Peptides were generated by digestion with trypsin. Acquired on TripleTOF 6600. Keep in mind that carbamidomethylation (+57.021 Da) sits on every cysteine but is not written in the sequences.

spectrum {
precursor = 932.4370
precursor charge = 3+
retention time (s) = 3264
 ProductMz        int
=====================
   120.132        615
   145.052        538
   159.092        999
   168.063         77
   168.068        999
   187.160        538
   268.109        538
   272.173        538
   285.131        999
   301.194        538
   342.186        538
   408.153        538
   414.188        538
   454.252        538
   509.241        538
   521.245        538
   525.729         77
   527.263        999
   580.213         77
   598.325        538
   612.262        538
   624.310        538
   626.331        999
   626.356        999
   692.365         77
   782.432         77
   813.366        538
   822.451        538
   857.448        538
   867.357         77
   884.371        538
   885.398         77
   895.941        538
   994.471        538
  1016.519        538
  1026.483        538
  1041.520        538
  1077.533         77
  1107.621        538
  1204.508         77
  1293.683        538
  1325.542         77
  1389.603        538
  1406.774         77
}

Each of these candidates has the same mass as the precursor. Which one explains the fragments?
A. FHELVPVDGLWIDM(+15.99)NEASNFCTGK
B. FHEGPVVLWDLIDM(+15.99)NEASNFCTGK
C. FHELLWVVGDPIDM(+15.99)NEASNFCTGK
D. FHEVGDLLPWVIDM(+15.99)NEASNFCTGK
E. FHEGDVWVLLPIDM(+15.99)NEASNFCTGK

Answer A: FHELVPVDGLWIDM(+15.99)NEASNFCTGK.

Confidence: 99%
Explained peaks: 612.262 is y5; 813.366 is y7 +SN; 884.371 is y8 +A; 285.131 is b2 +FH; 414.188 is b3 +E; 527.263 is b4 +L; 626.331 is b5 +V; 822.451 is b7 +PV; 994.471 is b9 +DG; 1107.621 is b10 +L; 1293.683 is b11 +W; 1406.774 is b12 +I; 867.357 is y8-NH3; 1325.542 is y12-CH4SO; 509.241 is b4-H2O; 1026.483 is b18-H2O++; 159.092 is immonium W